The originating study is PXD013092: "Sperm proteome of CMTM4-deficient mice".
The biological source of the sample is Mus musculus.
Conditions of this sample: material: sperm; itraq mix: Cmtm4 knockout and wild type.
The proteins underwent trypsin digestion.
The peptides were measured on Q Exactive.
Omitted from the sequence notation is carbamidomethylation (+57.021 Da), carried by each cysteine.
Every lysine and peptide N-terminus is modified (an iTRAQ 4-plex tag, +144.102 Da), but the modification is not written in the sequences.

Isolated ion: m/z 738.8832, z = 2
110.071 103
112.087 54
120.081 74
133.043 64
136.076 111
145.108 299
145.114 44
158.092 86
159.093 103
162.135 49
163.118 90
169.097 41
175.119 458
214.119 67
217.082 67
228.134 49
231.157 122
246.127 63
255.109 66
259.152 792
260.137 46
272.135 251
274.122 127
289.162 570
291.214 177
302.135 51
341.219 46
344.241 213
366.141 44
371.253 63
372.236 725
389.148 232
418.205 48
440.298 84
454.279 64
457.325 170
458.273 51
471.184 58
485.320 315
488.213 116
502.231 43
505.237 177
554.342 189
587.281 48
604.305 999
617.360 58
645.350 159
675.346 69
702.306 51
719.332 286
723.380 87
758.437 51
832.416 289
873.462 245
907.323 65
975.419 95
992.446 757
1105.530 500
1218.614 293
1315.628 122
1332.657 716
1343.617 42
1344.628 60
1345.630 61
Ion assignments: 604.305 (y5) | 259.152 (b1) | 992.446 (y8) | 372.236 (b2) | 289.162 (y2) | 1105.530 (y9) | 175.119 (y1) | 485.320 (b3) | 145.108 (cleaved tag) | 1218.614 (y10) | 832.416 (y7) | 719.332 (y6) | 272.135 (y2-NH3) | 873.462 (b6) | 389.148 (int(CLD)) | 344.241 (a2) | 505.237 (y4) | 457.325 (a3) | 645.350 (b4) | 274.122 (int(LC)) | 231.157 (a1) | 488.213 (y4-NH3) | 975.419 (y8-NH3) | 158.092 (y1-NH3) | 217.082 (int(SE)) | 133.043 (immonium C(cam)) | 246.127 (int(LC-CO)) | 617.360 (a4) | 112.087 (immonium R-NH3) | 702.306 (y6-NH3) | 758.437 (b5) | 302.135 (int(DVS)) | 587.281 (y5-NH3) | 418.205 (y3) | 502.231 (int(LCLD))
Match: NLLCLDVSENR
Match confidence: 0.99
Other contenders: -
Calculated monoisotopic mass: 1475.7524 Da | Error: -0.4 ppm | Explained intensity: 76% | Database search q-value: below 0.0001 | Protein: Leucine-rich repeat-containing protein 1 (Lrrc1, Q80VQ1) | Protein positions: 221-231 | Neutral mass: 1475.752 Da | Order taken from the database: none